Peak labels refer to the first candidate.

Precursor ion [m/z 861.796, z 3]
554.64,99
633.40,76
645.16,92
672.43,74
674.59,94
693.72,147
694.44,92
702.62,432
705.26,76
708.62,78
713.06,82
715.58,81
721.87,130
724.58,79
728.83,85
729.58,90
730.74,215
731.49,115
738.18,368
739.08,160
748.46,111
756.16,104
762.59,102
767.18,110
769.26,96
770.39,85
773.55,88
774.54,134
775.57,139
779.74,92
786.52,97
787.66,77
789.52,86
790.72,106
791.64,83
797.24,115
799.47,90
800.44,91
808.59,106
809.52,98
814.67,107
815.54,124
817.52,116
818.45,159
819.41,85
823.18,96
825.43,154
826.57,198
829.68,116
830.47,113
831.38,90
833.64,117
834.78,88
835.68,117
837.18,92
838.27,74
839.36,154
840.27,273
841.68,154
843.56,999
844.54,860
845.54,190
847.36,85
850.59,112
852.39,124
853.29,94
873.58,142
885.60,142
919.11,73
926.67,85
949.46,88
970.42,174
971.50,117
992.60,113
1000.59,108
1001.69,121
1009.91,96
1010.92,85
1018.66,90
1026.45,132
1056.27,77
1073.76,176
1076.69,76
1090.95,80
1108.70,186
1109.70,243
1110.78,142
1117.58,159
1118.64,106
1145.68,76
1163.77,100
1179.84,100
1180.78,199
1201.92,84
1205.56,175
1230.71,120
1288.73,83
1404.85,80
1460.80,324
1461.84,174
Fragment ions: 774.54 y6 | 873.58 y7 | 702.62 y12(2+) | 738.18 y13(2+) | 1108.70 b10
Best hit: INNVIDNLIVAPGTFEVQ[Deamidated]IEEVR
Conf.: 0.35
Could also be: INNVIDN[Deamidated]LIVAPGTFEVQIEEVR (confidence 0.10); IN[Deamidated]NVIDNLIVAPGTFEVQIEEVR (confidence 0.10); INN[Deamidated]VIDNLIVAPGTFEVQIEEVR (confidence 0.10)
Too few site-determining ions to place the modification firmly.
Neutral mass: 2582.366 Da

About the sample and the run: The sample material stems from Homo sapiens. Experimental condition: strain: HEK293T; material: cells; treatment: bait: MALAT1-targeting guide RNA; method: CARPID proximity labelling, LC-MS/MS. The digesting enzyme was trypsin. MS2 resolution: low (0.5 m/z tolerance).